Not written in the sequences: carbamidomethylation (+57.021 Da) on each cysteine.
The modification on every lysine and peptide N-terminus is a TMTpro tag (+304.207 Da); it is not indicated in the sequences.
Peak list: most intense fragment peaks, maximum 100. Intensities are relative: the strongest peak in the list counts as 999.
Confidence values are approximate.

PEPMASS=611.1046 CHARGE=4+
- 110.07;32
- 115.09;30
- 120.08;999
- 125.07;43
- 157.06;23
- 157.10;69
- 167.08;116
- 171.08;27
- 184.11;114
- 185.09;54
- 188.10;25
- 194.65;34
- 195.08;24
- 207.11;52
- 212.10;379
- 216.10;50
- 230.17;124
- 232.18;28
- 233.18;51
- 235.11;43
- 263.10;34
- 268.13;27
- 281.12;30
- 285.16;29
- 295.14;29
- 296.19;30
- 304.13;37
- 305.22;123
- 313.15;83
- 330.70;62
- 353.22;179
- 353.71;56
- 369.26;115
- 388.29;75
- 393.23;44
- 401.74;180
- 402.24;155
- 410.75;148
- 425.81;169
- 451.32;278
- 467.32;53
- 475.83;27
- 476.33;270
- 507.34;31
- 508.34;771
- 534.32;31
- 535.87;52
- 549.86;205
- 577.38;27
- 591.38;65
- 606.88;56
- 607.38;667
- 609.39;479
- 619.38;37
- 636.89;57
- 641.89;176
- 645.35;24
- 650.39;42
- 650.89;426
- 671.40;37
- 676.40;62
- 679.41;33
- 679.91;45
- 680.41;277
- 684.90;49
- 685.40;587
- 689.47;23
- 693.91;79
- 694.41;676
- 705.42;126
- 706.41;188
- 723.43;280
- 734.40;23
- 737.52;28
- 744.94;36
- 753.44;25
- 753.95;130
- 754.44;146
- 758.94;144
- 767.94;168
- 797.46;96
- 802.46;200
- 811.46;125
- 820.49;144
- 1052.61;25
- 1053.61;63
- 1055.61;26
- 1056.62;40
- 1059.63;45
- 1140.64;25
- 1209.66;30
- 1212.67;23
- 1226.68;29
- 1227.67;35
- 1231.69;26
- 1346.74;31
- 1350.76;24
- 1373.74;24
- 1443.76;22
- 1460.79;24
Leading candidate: KLTFDSSFSPNTGK, probability 0.99
PTMs: only the fixed ones | Chemical formula: C92[13C]21H180N20[15N]6O32 | Theoretical neutral mass: 2440.3784 Da | Mass error: +4.5 ppm | Intensity explained: 78% | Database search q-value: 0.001 | Protein: Non-selective voltage-gated ion channel VDAC1 (VDAC1, P21796) | Species: Homo sapiens
Fragment matches:
- 120.08: immonium F
- 157.10: internal SP-CO
- 167.08: internal SP-H2O
- 184.11: internal PN-CO
- 185.09: internal SP
- 188.10: internal NT-CO
- 207.11: internal SF-CO
- 212.10: internal PN
- 216.10: internal NT
- 235.11: internal SF
- 263.10: internal FD
- 295.14: internal PNT-H2O
- 296.19: y(3)-H2O(2+)
- 305.22: whole tag
- 313.15: internal PNT
- 353.22: y(4)-H2O(2+)
- 353.71: y(4)-NH3(2+)
- 369.26: b(1)(2+)
- 401.74: y(5)-H2O(2+)
- 402.24: y(5)-NH3(2+)
- 410.75: y(5)(2+)
- 425.81: b(2)(2+)
- 451.32: y(1)
- 467.32: b(3)-H2O(2+)
- 476.33: b(3)(2+)
- 508.34: y(2)
- 549.86: b(4)(2+)
- 591.38: y(3)-H2O
- 607.38: b(5)(2+)
- 609.39: y(3)
- 641.89: b(6)-H2O(2+)
- 650.89: b(6)(2+)
- 685.40: b(7)-H2O(2+)
- 694.41: b(7)(2+)
- 705.42: y(4)-H2O
- 706.41: y(4)-NH3
- 723.43: y(4)
- 737.52: b(1)
- 758.94: b(8)-H2O(2+)
- 767.94: b(8)(2+)
- 802.46: b(9)-H2O(2+)
- 811.46: b(9)(2+)
- 820.49: y(5)

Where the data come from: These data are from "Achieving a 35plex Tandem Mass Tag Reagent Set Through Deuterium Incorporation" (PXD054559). Sample from Homo sapiens. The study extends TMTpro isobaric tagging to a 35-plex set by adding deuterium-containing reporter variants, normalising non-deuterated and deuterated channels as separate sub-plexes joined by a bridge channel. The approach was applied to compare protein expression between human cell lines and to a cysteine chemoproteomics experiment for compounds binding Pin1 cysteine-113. Sample conditions: material: cells. Protein digestion was performed with trypsin. Method used for fragmentation: HCD.